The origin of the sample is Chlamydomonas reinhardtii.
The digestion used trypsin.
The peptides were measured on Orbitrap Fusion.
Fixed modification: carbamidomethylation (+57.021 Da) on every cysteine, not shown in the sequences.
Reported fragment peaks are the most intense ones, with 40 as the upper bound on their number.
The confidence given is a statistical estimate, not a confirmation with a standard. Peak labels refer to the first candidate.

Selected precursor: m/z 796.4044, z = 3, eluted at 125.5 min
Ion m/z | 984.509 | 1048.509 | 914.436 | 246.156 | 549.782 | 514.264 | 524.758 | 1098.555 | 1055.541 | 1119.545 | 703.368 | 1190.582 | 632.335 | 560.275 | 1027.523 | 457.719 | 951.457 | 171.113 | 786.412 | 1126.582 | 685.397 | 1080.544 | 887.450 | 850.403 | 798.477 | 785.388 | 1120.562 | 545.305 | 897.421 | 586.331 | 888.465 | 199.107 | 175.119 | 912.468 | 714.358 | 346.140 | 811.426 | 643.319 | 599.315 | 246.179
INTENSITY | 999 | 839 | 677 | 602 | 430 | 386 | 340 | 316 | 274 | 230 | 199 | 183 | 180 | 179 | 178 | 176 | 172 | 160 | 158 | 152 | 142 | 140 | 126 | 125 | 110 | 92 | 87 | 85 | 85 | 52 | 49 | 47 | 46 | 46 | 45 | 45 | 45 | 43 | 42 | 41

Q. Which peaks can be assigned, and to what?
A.
mz,ion
171.113,int(AV)
175.119,y1
199.107,int(PT)
246.156,y2
524.758,y10++
545.305,y5
560.275,y11++
632.335,y6
643.319,b5
703.368,y7
714.358,b6
785.388,b7
786.412,y8-CH4SO
850.403,y8
914.436,b8
951.457,y9
984.509,y10-CH4SO
1027.523,b9
1048.509,y10
1055.541,y11-CH4SO
1080.544,b10-H2O
1098.555,b10
1119.545,y11
1126.582,y12-CH4SO
1190.582,y12

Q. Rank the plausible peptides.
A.
#1 WTVQQAAELAVAAPTM[Oxidation]ASALDAR (prob. 0.99)

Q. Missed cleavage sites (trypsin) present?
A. None present.

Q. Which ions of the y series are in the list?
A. y1, y2, y5, y6, y7, y8, y9, y10, y11 and y12.

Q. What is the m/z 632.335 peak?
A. Assignment for m/z 632.335: y6, i.e. the last 6 residues (SALDAR), charge 1+.